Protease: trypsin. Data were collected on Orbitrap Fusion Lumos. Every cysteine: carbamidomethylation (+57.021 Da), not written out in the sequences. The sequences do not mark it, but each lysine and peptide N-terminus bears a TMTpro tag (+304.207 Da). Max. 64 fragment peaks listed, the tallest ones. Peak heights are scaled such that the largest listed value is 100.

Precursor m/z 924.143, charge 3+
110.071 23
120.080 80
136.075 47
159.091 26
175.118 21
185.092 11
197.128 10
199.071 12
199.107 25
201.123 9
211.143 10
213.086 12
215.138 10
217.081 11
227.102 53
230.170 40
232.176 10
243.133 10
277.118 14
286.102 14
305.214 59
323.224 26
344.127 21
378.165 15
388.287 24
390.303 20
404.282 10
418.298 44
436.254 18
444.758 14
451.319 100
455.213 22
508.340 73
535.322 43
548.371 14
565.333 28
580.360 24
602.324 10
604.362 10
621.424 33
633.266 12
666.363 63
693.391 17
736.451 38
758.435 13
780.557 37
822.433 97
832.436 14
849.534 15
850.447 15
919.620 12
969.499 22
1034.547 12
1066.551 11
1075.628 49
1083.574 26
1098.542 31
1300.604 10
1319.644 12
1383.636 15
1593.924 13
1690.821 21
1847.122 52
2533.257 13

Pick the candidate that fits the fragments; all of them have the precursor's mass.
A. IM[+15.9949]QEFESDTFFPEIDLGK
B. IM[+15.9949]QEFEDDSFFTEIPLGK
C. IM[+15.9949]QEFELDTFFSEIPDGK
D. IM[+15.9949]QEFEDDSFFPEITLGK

A, sequence IM[+15.9949]QEFESDTFFPEIDLGK. b and y ions matched in the spectrum: 13 for A, 9 for B, 8 for C and 9 for D.

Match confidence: almost certain
Fragment ions: 451.319 -> y1; 508.340 -> y2; 621.424 -> y3; 736.451 -> y4; 849.534 -> y5; 1075.628 -> y7; 418.298 -> b1; 565.333 -> b2; 693.391 -> b3; 822.433 -> b4; 969.499 -> b5; 1098.542 -> b6; 1300.604 -> b8; 758.435 -> b4-CH4SO; 1034.547 -> b6-CH4SO; 1383.636 -> b9-H2O; 390.303 -> a1; 199.071 -> internal-ES-H2O; 199.107 -> internal-PE-CO; 215.138 -> internal-EI-CO; 217.081 -> internal-ES; 227.102 -> internal-PE; 243.133 -> internal-EI; 277.118 -> internal-EF; 455.213 -> internal-PEID; 120.080 -> imm(F); 305.214 -> intact tag